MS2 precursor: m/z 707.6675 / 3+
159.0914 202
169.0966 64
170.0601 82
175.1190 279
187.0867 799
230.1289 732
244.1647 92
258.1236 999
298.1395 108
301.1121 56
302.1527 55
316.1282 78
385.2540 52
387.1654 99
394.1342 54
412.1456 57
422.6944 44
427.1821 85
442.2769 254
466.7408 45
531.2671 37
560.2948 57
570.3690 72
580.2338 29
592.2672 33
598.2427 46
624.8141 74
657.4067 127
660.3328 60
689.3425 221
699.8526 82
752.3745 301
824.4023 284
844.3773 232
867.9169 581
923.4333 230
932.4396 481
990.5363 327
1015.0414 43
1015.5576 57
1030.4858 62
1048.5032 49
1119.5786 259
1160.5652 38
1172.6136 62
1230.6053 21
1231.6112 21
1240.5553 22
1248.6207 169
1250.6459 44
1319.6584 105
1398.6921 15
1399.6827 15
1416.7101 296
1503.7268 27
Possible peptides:
1. AWESGSSPAEEGEFSKGPIR - 99%
Formula: C92H137N25O33 | Monoisotopic mass: 2119.9811 Da | Error: -0.2 ppm | Backbone bonds with an ion: 14 of 19 | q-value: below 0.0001 | Protein: RE1-silencing transcription factor (Rest, Q8VIG1) | Location: 193-212 | Residues the ladder does not order: A1-W2, G5-S6, G12-F14, P18-I19
Interpreted peaks: 175.1190: y1 +R | 385.2540: y3 +PI | 442.2769: y4 +G | 570.3690: y5 +K | 657.4067: y6 +S | 990.5363: y9 +GEF | 1119.5786: y10 +E | 560.2948: y10++ | 1248.6207: y11 +E | 624.8141: y11++ | 1319.6584: y12 +A | 660.3328: y12++ | 1416.7101: y13 +P | 752.3745: y14++ +S | 824.4023: y16++ +GS | 867.9169: y17++ +S | 932.4396: y18++ +E | 258.1236: b2 +AW | 387.1654: b3 +E | 1230.6053: y11-H2O | 1398.6921: y13-H2O | 1399.6827: y13-NH3 | 699.8526: y13-H2O++ | 923.4333: y18-H2O++ | 230.1289: a2 | 169.0966: int. PA | 298.1395: int. PAE | 316.1282: int. WE | 427.1821: int. PAEE | 159.0914: immonium W | 1231.6112: y11-H2O M+1

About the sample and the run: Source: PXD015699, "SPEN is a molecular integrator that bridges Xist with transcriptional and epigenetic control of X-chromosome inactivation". Organism of origin: Mus musculus. Cleaved with trypsin. Mass spectrometer: Q Exactive HF-X. Fragmentation method: HCD.